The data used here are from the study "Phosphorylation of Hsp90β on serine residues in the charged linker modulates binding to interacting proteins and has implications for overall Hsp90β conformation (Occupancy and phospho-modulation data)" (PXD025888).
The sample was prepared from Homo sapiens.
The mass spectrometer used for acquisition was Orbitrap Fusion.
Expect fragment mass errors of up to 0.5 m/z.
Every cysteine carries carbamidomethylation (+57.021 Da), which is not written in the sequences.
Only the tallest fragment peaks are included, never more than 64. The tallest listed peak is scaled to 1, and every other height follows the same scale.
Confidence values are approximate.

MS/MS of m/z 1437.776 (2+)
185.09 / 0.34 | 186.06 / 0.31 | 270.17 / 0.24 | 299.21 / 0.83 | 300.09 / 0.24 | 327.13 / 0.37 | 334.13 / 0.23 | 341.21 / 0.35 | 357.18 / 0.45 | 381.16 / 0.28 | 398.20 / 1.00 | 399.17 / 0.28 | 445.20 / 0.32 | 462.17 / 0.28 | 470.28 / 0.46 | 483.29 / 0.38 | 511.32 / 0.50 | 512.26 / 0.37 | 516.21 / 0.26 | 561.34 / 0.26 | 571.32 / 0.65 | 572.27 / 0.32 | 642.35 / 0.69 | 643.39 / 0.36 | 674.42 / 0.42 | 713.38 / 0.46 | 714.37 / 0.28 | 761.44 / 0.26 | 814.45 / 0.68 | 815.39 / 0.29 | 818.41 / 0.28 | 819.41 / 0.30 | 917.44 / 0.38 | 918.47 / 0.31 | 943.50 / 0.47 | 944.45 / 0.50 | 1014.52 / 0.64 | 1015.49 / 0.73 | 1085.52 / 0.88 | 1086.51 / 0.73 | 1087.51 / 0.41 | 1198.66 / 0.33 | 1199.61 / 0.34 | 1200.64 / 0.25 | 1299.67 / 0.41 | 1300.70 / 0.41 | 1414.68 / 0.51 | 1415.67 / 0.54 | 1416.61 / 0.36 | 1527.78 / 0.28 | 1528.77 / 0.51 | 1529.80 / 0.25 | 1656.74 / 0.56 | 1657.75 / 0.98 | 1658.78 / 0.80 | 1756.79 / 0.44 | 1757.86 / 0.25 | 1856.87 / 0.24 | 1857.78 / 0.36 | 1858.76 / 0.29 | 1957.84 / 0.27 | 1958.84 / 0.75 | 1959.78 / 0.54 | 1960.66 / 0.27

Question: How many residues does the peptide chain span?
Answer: 28 residues in total.

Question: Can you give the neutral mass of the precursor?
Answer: Using (m/z − 1.00728) × 2, the mass is 2873.537 Da.

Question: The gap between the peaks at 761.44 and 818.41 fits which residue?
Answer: Delta = 56.97; match: glycine (G) (residue mass 57.02).

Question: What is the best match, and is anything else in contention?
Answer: VIQGLYSGVTTVELDTLAAETAATLTTK(+8.01) (99%)

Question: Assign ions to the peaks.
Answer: y3 at 357.18, y4 at 470.28, y5 at 571.32, y6 at 642.35, y7 at 713.38, y8 at 814.45, y9 at 943.50, y10 at 1014.52, y11 at 1085.52, y12 at 1198.66, y13 at 1299.67, y14 at 1414.68, y15 at 1527.78, y16 at 1656.74, y18 at 1856.87, y19 at 1957.84, b3 at 341.21, b4 at 398.20, b5 at 511.32, b6 at 674.42, b7 at 761.44, b8 at 818.41, b9 at 917.44, b4-NH3 at 381.16, a2 at 185.09, a5 at 483.29, b4 iso1 at 399.17, y5 iso1 at 572.27, y6 iso1 at 643.39, y8 iso1 at 815.39, y11 iso1 at 1086.51, y13 iso1 at 1300.70, y14 iso1 at 1415.67

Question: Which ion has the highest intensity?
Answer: m/z 398.20 is assigned as b4, that is, the first 4 residues (VIQG), charge 1+.

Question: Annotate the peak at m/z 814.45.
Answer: Peak at m/z 814.45, assigned y8: the last 8 residues (TAATLTTK), charge 1+.

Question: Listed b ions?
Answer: b3, b4, b5, b6, b7, b8 and b9.

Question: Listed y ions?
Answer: y3, y4, y5, y6, y7, y8, y9, y10, y11, y12, y13, y14, y15, y16, y18 and y19.